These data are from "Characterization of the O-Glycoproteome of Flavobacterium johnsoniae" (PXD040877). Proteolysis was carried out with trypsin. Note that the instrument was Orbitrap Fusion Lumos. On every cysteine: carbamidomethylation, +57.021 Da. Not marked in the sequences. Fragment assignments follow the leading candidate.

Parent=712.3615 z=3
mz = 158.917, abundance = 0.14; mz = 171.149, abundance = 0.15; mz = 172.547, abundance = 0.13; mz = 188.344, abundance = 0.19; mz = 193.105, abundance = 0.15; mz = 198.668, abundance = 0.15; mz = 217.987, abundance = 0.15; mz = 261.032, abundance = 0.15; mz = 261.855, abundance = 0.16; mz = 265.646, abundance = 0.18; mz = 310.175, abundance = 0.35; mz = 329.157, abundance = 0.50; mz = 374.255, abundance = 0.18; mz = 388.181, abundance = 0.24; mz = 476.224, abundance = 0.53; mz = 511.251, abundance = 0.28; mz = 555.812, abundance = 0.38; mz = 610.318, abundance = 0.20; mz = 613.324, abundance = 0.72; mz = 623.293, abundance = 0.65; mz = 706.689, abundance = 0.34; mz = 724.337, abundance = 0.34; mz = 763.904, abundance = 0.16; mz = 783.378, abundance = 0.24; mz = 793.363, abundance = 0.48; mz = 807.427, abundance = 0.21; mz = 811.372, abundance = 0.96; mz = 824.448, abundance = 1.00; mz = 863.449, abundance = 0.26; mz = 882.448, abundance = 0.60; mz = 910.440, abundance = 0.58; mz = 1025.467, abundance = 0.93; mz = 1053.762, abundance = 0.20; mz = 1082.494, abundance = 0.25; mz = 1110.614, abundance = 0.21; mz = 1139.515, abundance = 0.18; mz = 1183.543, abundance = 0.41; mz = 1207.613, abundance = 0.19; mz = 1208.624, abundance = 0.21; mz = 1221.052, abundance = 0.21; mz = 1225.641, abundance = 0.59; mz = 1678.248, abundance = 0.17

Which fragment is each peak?
310.175 -> y2, 329.157 -> b3, 476.224 -> b4, 511.251 -> y4, 555.812 -> y10^2, 610.318 -> y5, 613.324 -> y11^2, 623.293 -> b5, 706.689 -> parent-NH3^3, 724.337 -> b6, 783.378 -> a7, 793.363 -> b7-H2O, 807.427 -> y7-NH3, 811.372 -> b7, 824.448 -> y7, 882.448 -> a8, 910.440 -> b8, 1025.467 -> b9, 1082.494 -> b10, 1110.614 -> y10, 1183.543 -> b11, 1208.624 -> y11-NH3, 1225.641 -> y11

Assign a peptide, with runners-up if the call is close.
RGDFFTSVN[+0.9840]GTKLTVSNYK (secure)